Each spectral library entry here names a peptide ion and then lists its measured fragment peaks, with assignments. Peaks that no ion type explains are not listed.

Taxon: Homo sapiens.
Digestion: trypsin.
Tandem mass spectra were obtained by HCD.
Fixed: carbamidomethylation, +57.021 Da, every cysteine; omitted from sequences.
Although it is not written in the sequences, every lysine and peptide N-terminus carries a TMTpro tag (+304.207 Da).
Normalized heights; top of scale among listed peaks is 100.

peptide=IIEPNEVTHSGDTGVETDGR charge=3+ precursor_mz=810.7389
110.071/47 = imm(H)
158.092/7 = y1-NH3
175.119/37 = y1
212.103/13 = int(PN)
232.140/41 = y2
239.113/8 = int(TH)
305.215/9 = cleaved tag
341.145/13 = int(EPN)
418.299/21 = b1
448.215/6 = y4
531.383/17 = b2
615.769/8 = y12 2+
632.430/6 = a3
660.425/92 = b3
834.393/31 = y8
871.521/9 = b5
1000.563/15 = b6
1006.441/24 = y10
1093.472/43 = y11
1099.635/6 = b7
1200.673/8 = b8
1230.531/16 = y12
1331.578/16 = y13
1463.765/87 = b11-H2O
1464.768/98 = b11-NH3
1465.772/100 = b11-NH3 13C
Probability: 0.99

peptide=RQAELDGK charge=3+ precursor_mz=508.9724
286.678/28 = b2-NH3 2+
305.215/70 = cleaved tag
395.232/67 = b4 2+
451.321/77 = y1
572.349/42 = b2-NH3
623.370/100 = y3
643.385/42 = b3-NH3
736.450/35 = y4
772.427/64 = b4-NH3
789.454/35 = b4
1017.566/80 = b6
Probability: 0.95

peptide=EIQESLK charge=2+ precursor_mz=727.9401
242.149/4 = int(IQ)
305.215/32 = cleaved tag
406.263/18 = a1
434.257/100 = b1
451.320/74 = y1
458.222/3 = int(IQES)
519.346/13 = a2
547.340/49 = b2
564.405/23 = y2
647.405/10 = a3
651.435/57 = y3
675.400/48 = b3
718.934/7 = prec-H2O 2+
762.469/5 = y4-H2O
776.446/16 = a4
780.477/36 = y4
804.442/57 = b4
863.480/8 = a5
873.461/16 = b5-H2O
890.529/4 = y5-H2O
891.472/52 = b5
908.535/30 = y5
976.564/10 = a6
986.547/16 = b6-H2O
1004.556/27 = b6
1021.620/22 = y6
Probability: 0.99

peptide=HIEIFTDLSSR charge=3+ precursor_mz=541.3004
110.071/8 = imm(H)
120.081/34 = imm(F)
158.092/6 = y1-NH3
175.119/11 = y1
201.123/3 = int(LS)
215.139/8 = int(IE-CO)
217.082/3 = int(TD)
221.128/2 = int(FT-CO)
221.641/23 = b1 2+
243.133/6 = int(IE)
245.124/5 = y2-NH3
249.123/2 = int(FT)
262.151/3 = y2
278.183/14 = b2 2+
305.216/8 = cleaved tag
332.155/5 = y3-NH3
342.704/53 = b3 2+
346.139/3 = int(FTD-H2O)
349.182/8 = y3
364.150/6 = int(FTD)
399.247/6 = b4 2+
414.280/19 = a1
442.275/100 = b1
444.254/2 = y4-H2O
462.266/40 = y4
477.231/3 = int(IFTD)
527.365/2 = a2
555.358/13 = b2
560.266/2 = y5-NH3
577.292/17 = y5
656.406/4 = a3
660.330/2 = y6-H2O
678.340/35 = y6
684.401/27 = b3
797.482/4 = b4
807.396/5 = y7-H2O
825.407/40 = y7
938.491/18 = y8
1049.523/4 = y9-H2O
1067.534/10 = y9
1180.617/2 = y10
Probability: 0.99

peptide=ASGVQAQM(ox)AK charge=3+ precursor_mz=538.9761
305.216/32 = cleaved tag
348.259/5 = a1
376.254/28 = b1
451.322/100 = y1
463.286/12 = b2
502.298/6 = b3-H2O
520.307/98 = b3
522.358/55 = y2
591.381/23 = a4
605.396/27 = y3-CH4SO
619.376/74 = b4
669.395/11 = y3
733.452/5 = y4-CH4SO
747.433/30 = b5
818.470/11 = b6
Probability: 0.99